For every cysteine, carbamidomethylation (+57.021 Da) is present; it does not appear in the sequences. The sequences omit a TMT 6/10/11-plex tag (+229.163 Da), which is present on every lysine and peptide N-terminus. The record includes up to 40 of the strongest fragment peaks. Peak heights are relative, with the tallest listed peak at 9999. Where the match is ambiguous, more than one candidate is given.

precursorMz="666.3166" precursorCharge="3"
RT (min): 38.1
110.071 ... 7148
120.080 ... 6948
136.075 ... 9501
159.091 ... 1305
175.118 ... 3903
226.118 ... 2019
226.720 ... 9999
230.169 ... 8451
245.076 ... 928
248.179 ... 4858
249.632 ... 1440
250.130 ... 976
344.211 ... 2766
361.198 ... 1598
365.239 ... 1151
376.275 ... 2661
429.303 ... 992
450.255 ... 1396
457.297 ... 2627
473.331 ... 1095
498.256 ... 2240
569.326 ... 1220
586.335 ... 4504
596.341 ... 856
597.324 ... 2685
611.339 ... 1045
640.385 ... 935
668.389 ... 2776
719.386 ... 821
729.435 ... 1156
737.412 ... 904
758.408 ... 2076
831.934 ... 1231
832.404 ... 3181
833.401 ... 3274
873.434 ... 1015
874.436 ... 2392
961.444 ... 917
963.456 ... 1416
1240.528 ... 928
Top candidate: NIEMDEYDFLHWR
Reliability: confident
Other candidates: -
Elemental formula: C88[13C]4H130N21[15N]O26S | Calculated monoisotopic mass: 1995.9352 Da | Cleavages seen: 11 of 12 | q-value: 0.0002
Ion assignments:
- Imm-Y, 136.075
- cleaved tag, 230.169
- Imm-H, 110.071
- Imm-F, 120.080
- b3, 586.335
- y1, 175.118
- b5+i, 833.401
- b5, 832.404
- b1, 344.211
- b2, 457.297
- y3, 498.256
- y5, 758.408
- y2, 361.198
- y3^2, 249.632
- Imm-W, 159.091
- y4, 611.339
- y6, 873.434
- a2, 429.303
- y3^2+i, 250.130
- int(DE), 245.076
- b6, 961.444

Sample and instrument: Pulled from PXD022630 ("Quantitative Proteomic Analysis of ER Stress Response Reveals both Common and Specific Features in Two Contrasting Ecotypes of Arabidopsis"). The analysed material came from Arabidopsis thaliana. Whole 9-day-old seedlings treated 12 h with 5 µg/mL tunicamycin or untreated; urea lysis, TCA precipitation, trypsin digestion, TMT labelling, high-pH reverse-phase fractionation, nanoLC-MS/MS on Q Exactive Plus. Sample conditions: material: whole seedlings. The protease used was trypsin. MS2 fragmentation method: HCD.